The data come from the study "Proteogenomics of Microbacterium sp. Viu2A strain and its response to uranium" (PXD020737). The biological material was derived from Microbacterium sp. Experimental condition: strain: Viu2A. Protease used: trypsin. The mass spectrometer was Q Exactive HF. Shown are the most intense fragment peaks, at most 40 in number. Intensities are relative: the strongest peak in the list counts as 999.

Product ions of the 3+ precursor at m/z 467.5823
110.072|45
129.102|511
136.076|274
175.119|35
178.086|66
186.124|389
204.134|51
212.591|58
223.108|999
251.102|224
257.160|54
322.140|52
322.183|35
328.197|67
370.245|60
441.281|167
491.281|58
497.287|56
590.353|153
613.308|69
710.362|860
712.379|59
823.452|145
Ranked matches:
1) SYAAGKIPGSFFR (confidence 99%)
Mods: none | Mass error: +0.2 ppm | Matched intensity: 73% | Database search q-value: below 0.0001 | Measured neutral mass: 1399.725 Da
Ions assigned:
223.108	a2
710.362	y6
186.124	internal GK
136.076	immonium Y
251.102	b2
823.452	y7
613.308	y5
328.197	internal AAGK
370.245	internal AGKI
257.160	internal AGK
322.140	b3
322.183	y2
175.119	y1